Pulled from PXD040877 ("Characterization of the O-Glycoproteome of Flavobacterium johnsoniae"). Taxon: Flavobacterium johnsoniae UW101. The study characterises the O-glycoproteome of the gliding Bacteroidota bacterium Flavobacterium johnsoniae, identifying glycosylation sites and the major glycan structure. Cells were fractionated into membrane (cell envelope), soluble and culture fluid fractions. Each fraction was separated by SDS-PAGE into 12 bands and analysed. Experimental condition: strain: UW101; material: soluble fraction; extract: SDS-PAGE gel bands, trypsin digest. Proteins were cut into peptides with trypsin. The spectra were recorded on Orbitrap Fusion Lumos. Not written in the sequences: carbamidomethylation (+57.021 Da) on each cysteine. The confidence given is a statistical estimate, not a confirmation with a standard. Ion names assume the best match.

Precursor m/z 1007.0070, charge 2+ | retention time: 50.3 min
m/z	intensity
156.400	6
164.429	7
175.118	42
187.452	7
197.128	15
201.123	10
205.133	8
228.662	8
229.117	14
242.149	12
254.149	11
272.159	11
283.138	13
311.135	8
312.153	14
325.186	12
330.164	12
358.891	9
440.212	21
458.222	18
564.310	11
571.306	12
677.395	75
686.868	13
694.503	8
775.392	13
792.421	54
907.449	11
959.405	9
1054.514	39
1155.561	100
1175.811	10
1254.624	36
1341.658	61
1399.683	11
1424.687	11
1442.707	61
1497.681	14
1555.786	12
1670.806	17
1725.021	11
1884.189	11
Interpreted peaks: 175.118 is y1+ +R, 564.310 is y4+ +FLE, 677.395 is y5+ +I, 792.421 is y6+ +D, 907.449 is y7+ +D, 1054.514 is y8+ +F, 1155.561 is y9+ +T, 1254.624 is y10+ +V, 1341.658 is y11+ +S, 1442.707 is y12+ +T, 1555.786 is y13+ +L, 1670.806 is y14+ +D, 242.149 is b3+ +AGL, 458.222 is b5+ +TD, 571.306 is b6+ +L, 775.392 is y6-NH3+, 1424.687 is y12-H2O+, 325.186 is b4-H2O+, 440.212 is b5-H2O+, 201.123 is int. VT, 229.117 is int. DL, 254.149 is int. GLT-H2O, 272.159 is int. GLT, 312.153 is int. LTD-H2O, 330.164 is int. LTD
Match: AGLTDLTSVTFDDIFLER
Certainty: almost certain
Modified residues: none
Error: -5.4 ppm
Intensity explained: 80%
Bonds covered: 13 of 17
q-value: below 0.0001
Taxon: Flavobacterium johnsoniae
Neutral mass: 2011.999 Da